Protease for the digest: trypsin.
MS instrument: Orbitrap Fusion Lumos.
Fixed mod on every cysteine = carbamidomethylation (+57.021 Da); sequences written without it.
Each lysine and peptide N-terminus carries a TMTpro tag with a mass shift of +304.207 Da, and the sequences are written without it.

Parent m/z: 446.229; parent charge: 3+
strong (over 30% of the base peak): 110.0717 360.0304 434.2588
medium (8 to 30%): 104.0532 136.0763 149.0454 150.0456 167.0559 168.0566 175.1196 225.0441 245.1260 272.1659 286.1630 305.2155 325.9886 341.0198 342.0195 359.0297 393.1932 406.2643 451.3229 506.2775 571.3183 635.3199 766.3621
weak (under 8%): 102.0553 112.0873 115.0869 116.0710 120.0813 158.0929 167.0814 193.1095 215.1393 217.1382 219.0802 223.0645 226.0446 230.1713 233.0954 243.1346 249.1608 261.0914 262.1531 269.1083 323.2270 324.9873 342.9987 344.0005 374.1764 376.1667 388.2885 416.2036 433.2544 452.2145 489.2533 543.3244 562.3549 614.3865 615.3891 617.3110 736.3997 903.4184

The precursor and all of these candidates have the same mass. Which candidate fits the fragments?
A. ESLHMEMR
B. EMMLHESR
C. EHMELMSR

Result: C, EHMELMSR. Matches (b and y ions) = 4 for A, 5 for B and 12 for C.

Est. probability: 0.99
Fragment matches:
102.0553	imm. E
104.0532	imm. M
110.0717	imm. H
112.0873	imm. R-NH3
158.0929	y1-NH3
175.1196	y1
215.1393	int EL-CO
219.0802	int MS
233.0954	int ME-CO
243.1346	int EL
245.1260	y2-NH3
261.0914	int ME
262.1531	y2
269.1083	int HM
286.1630	b2++
305.2155	tag ion
374.1764	int MEL
376.1667	y3-NH3
393.1932	y3
406.2643	a1
416.2036	b4++
434.2588	b1
452.2145	y7++
489.2533	y4-NH3
506.2775	y4
543.3244	a2
571.3183	b2
617.3110	y5-H2O
635.3199	y5
766.3621	y6
903.4184	y7